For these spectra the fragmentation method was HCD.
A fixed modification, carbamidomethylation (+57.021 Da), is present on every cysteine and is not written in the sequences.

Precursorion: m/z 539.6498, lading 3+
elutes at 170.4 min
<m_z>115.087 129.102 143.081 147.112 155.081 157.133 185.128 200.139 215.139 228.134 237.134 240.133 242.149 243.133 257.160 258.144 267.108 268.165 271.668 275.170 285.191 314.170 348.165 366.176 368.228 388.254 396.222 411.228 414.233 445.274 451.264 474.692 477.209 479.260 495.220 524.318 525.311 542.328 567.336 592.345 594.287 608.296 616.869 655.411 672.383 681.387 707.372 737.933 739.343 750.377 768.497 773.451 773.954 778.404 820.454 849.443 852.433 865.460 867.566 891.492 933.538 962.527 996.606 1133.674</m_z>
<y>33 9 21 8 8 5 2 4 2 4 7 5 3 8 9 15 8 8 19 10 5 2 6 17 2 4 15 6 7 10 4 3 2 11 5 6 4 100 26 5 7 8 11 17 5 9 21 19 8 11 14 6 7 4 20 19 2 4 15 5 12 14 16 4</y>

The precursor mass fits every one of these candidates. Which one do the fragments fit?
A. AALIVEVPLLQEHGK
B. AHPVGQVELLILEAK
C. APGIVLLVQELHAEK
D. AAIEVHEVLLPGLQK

D fits best. Looking at matched b and y ions, we get 5 for A, 2 for B, 3 for C and 20 for D.

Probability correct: 99%
Peak labels: a(2) at 115.087; y(1)-H2O at 129.102; b(2) at 143.081; y(1) at 147.112; PG internal at 155.081; AI-CO internal at 157.133; AI internal at 185.128; IE-CO internal at 215.139; VH internal at 237.134; LQ internal at 242.149; IE internal at 243.133; y(2)-H2O at 257.160; y(2)-NH3 at 258.144; HE internal at 267.108; LPG internal at 268.165; y(5)^2 at 271.668; y(2) at 275.170; AIE internal at 314.170; EVH-H2O internal at 348.165; EVH internal at 366.176; y(3) at 388.254; PGLQ internal at 396.222; y(4) at 445.274; IEVH internal at 479.260; EVHE internal at 495.220; y(5) at 542.328; y(10)^2 at 567.336; y(11)^2 at 616.869; y(6) at 655.411; y(12)-H2O^2 at 672.383; y(12)^2 at 681.387; y(13)^2 at 737.933; b(7) at 750.377; y(7) at 768.497; y(14)^2 at 773.451; y(14)^2 M+1 at 773.954; b(8) at 849.443; y(8) at 867.566; b(9) at 962.527; y(9) at 996.606; y(10) at 1133.674